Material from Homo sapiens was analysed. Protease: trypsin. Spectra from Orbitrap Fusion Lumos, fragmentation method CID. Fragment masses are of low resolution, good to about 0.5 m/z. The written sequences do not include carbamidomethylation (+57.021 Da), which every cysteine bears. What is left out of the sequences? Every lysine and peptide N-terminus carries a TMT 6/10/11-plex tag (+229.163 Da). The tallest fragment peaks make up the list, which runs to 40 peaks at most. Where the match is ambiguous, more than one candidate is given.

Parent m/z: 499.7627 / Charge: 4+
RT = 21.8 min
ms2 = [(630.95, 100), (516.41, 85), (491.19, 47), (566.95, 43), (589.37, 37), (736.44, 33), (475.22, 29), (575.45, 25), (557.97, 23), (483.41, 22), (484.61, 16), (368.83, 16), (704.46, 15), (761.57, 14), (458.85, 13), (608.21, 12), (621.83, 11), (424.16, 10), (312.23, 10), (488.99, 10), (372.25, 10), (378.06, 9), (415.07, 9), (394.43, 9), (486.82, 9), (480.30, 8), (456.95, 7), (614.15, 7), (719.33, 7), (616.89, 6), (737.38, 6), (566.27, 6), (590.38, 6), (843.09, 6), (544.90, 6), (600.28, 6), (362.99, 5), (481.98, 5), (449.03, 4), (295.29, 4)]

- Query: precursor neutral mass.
  Evaluating 4 × (m/z − 1.00728) gives 1995.022 Da.

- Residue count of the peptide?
  The peptide has 12 residues.

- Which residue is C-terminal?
  Arginine, R.

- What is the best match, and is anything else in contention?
  KAEEDTQFNYHR - 99%

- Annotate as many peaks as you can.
  312.23 y2, 368.83 y5^2, 394.43 b3^2, 458.85 b4^2, 475.22 y3, 483.41 y7^2, 516.41 b5^2, 557.97 b6-H2O^2, 566.95 b6^2, 589.37 y4, 590.38 y4+i, 608.21 b11^3, 630.95 b7^2, 704.46 b8^2, 719.33 y5-NH3, 736.44 y5, 737.38 y5+i, 761.57 b9^2, 843.09 b10^2

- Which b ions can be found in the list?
  b3, b4, b5, b6, b7, b8, b9, b10 and b11.

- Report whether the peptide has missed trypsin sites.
  Cleavage did not occur after K1; the total is 1.

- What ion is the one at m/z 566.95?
  Peak m/z 566.95 -> b6^2: the first 6 residues (KAEEDT), charge 2+.

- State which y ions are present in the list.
  y2, y3, y4, y5 and y7.